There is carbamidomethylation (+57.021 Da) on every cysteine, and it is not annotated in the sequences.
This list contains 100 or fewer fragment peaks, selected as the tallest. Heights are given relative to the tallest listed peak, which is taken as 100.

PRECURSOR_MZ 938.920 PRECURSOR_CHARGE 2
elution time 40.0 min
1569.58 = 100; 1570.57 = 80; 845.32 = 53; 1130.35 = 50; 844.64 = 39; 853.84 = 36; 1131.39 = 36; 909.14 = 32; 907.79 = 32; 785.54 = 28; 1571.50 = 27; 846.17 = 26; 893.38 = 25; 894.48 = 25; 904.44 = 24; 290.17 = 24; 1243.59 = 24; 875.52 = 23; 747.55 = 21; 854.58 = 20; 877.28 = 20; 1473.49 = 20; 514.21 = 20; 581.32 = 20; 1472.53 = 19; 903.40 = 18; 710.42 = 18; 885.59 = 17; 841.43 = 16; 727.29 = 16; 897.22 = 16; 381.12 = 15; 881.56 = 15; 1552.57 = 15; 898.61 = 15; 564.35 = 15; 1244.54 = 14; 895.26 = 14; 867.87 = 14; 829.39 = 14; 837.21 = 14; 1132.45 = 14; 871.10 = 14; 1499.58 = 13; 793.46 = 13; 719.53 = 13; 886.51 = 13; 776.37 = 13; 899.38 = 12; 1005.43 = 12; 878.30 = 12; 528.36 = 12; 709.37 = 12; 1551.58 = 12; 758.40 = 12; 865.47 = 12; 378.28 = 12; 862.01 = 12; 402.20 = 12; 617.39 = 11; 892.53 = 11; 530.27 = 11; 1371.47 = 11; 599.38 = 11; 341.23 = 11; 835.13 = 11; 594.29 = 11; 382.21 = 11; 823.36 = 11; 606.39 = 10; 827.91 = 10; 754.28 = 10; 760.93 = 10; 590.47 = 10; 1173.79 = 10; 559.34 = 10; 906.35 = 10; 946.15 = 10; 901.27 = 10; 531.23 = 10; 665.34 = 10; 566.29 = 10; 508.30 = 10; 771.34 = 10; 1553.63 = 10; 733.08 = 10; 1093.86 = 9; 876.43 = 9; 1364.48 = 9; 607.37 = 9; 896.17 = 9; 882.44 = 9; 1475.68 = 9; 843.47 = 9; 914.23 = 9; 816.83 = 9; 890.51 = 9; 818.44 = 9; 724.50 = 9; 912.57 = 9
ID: GIHPTQISECFNDCAK
Certainty: 0.99
Calculated mass: 1875.8244 Da
Bonds covered: 9 of 15
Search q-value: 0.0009
From protein: T-complex protein 1 subunit delta (TCDM_09015, V5AR01)
Species: Trypanosoma cruzi
Observed mass: 1875.825 Da
Labelled peaks: b3-H2O = 290.17, y6 = 754.28, y14 2+ = 853.84, y7-NH3 = 897.22, y7 = 914.23, y9 = 1130.35, y9 13C = 1131.39, y10 = 1243.59, y10 13C = 1244.54, y11 = 1371.47, y12 = 1472.53, y12 13C = 1473.49, b13 = 1499.58, y13-H2O = 1551.58, y13-NH3 = 1552.57, y13-NH3 13C = 1553.63, y13 = 1569.58, y13 13C = 1570.57

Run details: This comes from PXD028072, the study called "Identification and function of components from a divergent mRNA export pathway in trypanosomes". The sample material stems from Trypanosoma cruzi Dm28c. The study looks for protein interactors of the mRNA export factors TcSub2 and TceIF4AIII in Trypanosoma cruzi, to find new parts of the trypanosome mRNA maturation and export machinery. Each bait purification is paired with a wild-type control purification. Experimental condition: strain: Dm28c; treatment: pull-down bait TcSub2. Protease for the digest: trypsin. Instrument for these spectra: LTQ Orbitrap XL ETD. Expect fragment mass errors of up to 0.5 m/z.